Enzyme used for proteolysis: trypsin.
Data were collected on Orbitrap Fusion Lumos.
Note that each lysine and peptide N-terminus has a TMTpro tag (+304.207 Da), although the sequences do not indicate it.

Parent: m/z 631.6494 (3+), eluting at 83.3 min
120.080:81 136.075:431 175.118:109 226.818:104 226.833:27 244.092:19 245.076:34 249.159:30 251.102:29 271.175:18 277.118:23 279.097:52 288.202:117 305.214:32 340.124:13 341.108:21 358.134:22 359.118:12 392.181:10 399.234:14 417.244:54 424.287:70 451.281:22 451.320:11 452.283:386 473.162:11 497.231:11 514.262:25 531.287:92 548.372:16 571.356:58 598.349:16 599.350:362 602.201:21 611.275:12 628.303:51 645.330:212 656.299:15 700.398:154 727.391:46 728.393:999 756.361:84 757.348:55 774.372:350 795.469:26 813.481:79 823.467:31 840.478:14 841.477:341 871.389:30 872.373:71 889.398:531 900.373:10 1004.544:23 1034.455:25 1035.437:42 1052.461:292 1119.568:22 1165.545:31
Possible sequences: {"FFELYDENNELR": "firm, 99%"}
Modifications: only the fixed ones | Molecular formula: C80[13C]7H126N18[15N]2O27 | Bond coverage: 11 of 11 | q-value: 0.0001
Peaks accounted for:
120.080 81 imm. F
136.075 431 imm. Y
175.118 109 y1+
226.818 104 ?
226.833 27 ?
244.092 19 int(EN)
245.076 34 int(DE)
249.159 30 ?
251.102 29 int(YD-CO)
271.175 18 y2-NH3+
277.118 23 int(FE)
279.097 52 int(YD)
288.202 117 y2+
305.214 32 whole tag
340.124 13 int(ENN-H2O)
341.108 21 int(DEN-H2O)
358.134 22 int(ENN)
359.118 12 int(DEN)
392.181 10 int(LYD)
399.234 14 y3-H2O+
417.244 54 y3+
424.287 70 a1+
451.281 22 ?
451.320 11 ?
452.283 386 b1+
473.162 11 int(DENN)
497.231 11 ?
514.262 25 y4-NH3+
531.287 92 y4+
548.372 16 ?
571.356 58 a2+
598.349 16 ?
599.350 362 b2+
602.201 21 ?
611.275 12 ?
628.303 51 y5-NH3+
645.330 212 y5+
656.299 15 ?
700.398 154 a3+
727.391 46 ?
728.393 999 b3+
756.361 84 y6-H2O+
757.348 55 y6-NH3+
774.372 350 y6+
795.469 26 ?
813.481 79 a4+
823.467 31 b4-H2O+
840.478 14 ?
841.477 341 b4+
871.389 30 y7-H2O+
872.373 71 y7-NH3+
889.398 531 y7+
900.373 10 ?
1004.544 23 b5+
1034.455 25 y8-H2O+
1035.437 42 y8-NH3+
1052.461 292 y8+
1119.568 22 b6+
1165.545 31 y9+